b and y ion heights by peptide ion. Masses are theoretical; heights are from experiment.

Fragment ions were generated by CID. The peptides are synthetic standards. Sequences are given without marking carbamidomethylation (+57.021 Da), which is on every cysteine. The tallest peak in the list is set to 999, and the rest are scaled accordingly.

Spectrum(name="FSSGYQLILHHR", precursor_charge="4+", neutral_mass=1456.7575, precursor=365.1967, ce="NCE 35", peaks={150.417: (1, "y3³⁺"), 156.593: (2, "y2²⁺"), 175.119: (10, "y1"), 188.112: (1, "y4³⁺"), 225.122: (5, "y3²⁺"), 225.806: (3, "y5³⁺"), 235.108: (11, "b2"), 263.501: (32, "y6³⁺"), 281.664: (49, "y4²⁺"), 306.187: (82, "y7³⁺"), 312.178: (9, "y2"), 338.206: (198, "y5²⁺"), 360.542: (1, "y8³⁺"), 379.161: (127, "b4"), 394.748: (999, "y6²⁺"), 408.560: (34, "y10³⁺"), 428.556: (5, "b11³⁺"), 437.570: (18, "y11³⁺"), 458.777: (357, "y7²⁺"), 540.309: (4, "y8²⁺"), 542.225: (82, "b5"), 562.321: (7, "y4"), 568.820: (3, "y9²⁺"), 573.801: (1, "b10²⁺"), 612.336: (1, "y10²⁺"), 642.330: (1, "b11²⁺"), 655.852: (1, "y11²⁺"), 670.283: (36, "b6"), 675.405: (1, "y5"), 783.367: (4, "b7"), 788.489: (1, "y6"), 896.451: (1, "b8")})

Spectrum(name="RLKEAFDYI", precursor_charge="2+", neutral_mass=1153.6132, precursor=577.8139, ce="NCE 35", peaks={264.169: (7, "b4²⁺"), 270.192: (153, "b2"), 295.165: (226, "y2"), 373.221: (66, "b6²⁺"), 398.287: (75, "b3"), 410.192: (35, "y3"), 430.735: (397, "b7²⁺"), 443.221: (12, "y7²⁺"), 512.267: (999, "b8²⁺"), 527.330: (136, "b4"), 557.261: (107, "y4"), 598.367: (132, "b5"), 745.436: (184, "b6"), 757.340: (10, "y6"), 860.462: (404, "b7"), 885.435: (13, "y7"), 998.519: (13, "y8"), 1023.526: (49, "b8")})

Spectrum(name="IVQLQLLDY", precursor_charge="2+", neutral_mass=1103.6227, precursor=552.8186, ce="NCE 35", peaks={182.081: (135, "y1"), 213.160: (24, "b2"), 297.108: (452, "y2"), 341.218: (125, "b3"), 410.192: (307, "y3"), 454.302: (192, "b4"), 523.276: (999, "y4"), 582.361: (834, "b5"), 651.335: (159, "y5"), 695.445: (393, "b6"), 764.419: (115, "y6"), 808.529: (639, "b7"), 892.477: (15, "y7"), 923.556: (403, "b8"), 991.546: (7, "y8")})

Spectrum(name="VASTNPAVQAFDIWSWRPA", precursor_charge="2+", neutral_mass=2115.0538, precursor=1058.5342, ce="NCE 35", peaks={343.209: (283, "y3"), 473.235: (102, "b5"), 529.288: (216, "y4"), 570.288: (33, "b6"), 589.293: (12, "y9²⁺"), 616.320: (999, "y5"), 641.325: (88, "b7"), 738.375: (19, "y12²⁺"), 740.394: (239, "b8"), 802.399: (959, "y6"), 822.420: (27, "y14²⁺"), 868.452: (160, "b9"), 879.442: (22, "y15²⁺"), 915.484: (267, "y7"), 929.965: (34, "y16²⁺"), 939.489: (178, "b10"), 1030.510: (494, "y8"), 1086.558: (81, "b11"), 1177.579: (262, "y9"), 1201.585: (150, "b12"), 1248.616: (348, "y10"), 1314.669: (264, "b13"), 1376.675: (547, "y11"), 1475.743: (89, "y12"), 1500.748: (226, "b14"), 1546.780: (8, "y13"), 1587.780: (52, "b15"), 1643.833: (257, "y14"), 1757.876: (124, "y15"), 1773.859: (50, "b16"), 1929.961: (24, "b17")})

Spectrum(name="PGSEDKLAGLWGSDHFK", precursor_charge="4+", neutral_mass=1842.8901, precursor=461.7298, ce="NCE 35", peaks={144.418: (2, "y3³⁺"), 147.113: (62, "y1"), 155.081: (47, "b2"), 216.124: (73, "y3²⁺"), 242.114: (93, "b3"), 273.637: (48, "y4²⁺"), 292.805: (8, "y7³⁺"), 294.181: (156, "y2"), 307.643: (46, "b6²⁺"), 317.153: (176, "y5²⁺"), 330.500: (24, "y8³⁺"), 345.664: (324, "y6²⁺"), 349.507: (29, "y9³⁺"), 364.185: (213, "b7²⁺"), 371.156: (391, "b4"), 373.186: (52, "y10³⁺"), 410.880: (233, "y11³⁺"), 428.214: (255, "b9²⁺"), 431.240: (185, "y3"), 438.704: (559, "y7²⁺"), 453.579: (492, "y12³⁺"), 484.756: (435, "b10²⁺"), 486.183: (457, "b5"), 491.921: (737, "y13³⁺"), 495.246: (83, "y8²⁺"), 517.579: (252, "b15³⁺"), 523.756: (451, "y9²⁺"), 546.267: (170, "y4"), 559.275: (769, "y10²⁺"), 563.946: (312, "y15³⁺"), 566.602: (131, "b16³⁺"), 577.796: (267, "b11²⁺"), 582.953: (478, "y16³⁺"), 606.306: (320, "b12²⁺"), 614.278: (395, "b6"), 615.817: (419, "y11²⁺"), 633.299: (292, "y5"), 679.864: (26, "y12²⁺"), 690.321: (999, "y6"), 707.336: (125, "b14²⁺"), 727.362: (63, "b7"), 737.378: (61, "y13²⁺"), 775.865: (31, "b15²⁺"), 798.399: (25, "b8"), 801.899: (19, "y14²⁺"), 845.415: (3, "y15²⁺"), 849.400: (3, "b16²⁺"), 855.421: (51, "b9"), 876.400: (121, "y7"), 968.505: (12, "b10"), 1046.505: (9, "y9"), 1211.605: (2, "b12")})

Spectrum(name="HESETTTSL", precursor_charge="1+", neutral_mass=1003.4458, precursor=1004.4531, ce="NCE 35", peaks={354.141: (34, "b3"), 421.229: (13, "y4"), 483.183: (189, "b4"), 522.277: (23, "y5"), 584.231: (278, "b5"), 651.320: (11, "y6"), 685.279: (318, "b6"), 738.352: (137, "y7"), 786.326: (728, "b7"), 867.394: (90, "y8"), 873.358: (999, "b8")})

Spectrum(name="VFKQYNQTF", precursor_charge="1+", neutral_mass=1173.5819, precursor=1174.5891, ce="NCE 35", peaks={375.239: (55, "b3"), 503.298: (470, "b4"), 509.235: (45, "y4"), 666.361: (606, "b5"), 672.299: (53, "y5"), 780.404: (517, "b6"), 800.357: (221, "y6"), 908.462: (957, "b7"), 928.452: (999, "y7"), 1009.510: (992, "b8"), 1075.521: (126, "y8")})

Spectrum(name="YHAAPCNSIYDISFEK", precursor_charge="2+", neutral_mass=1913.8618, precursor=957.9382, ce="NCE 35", peaks={276.155: (7, "y2"), 301.130: (121, "b2"), 372.167: (179, "b3"), 423.224: (11, "y3"), 443.204: (179, "b4"), 451.185: (15, "b8²⁺"), 510.256: (187, "y4"), 540.257: (10, "b5"), 551.277: (48, "y9²⁺"), 608.298: (6, "y10²⁺"), 623.340: (224, "y5"), 646.772: (13, "b11²⁺"), 700.287: (14, "b6"), 703.314: (29, "b12²⁺"), 736.840: (80, "y12²⁺"), 738.367: (81, "y6"), 772.359: (37, "y13²⁺"), 807.877: (10, "y14²⁺"), 814.330: (18, "b7"), 876.406: (73, "y15²⁺"), 884.885: (19, "b15²⁺"), 901.362: (105, "b8"), 901.430: (105, "y7"), 1014.446: (65, "b9"), 1014.514: (65, "y8"), 1101.546: (16, "y9"), 1177.510: (49, "b10"), 1215.589: (19, "y10"), 1375.620: (17, "y11"), 1405.620: (94, "b12"), 1472.673: (999, "y12"), 1492.653: (27, "b13"), 1543.710: (250, "y13"), 1614.747: (369, "y14"), 1639.721: (30, "b14"), 1751.806: (8, "y15")})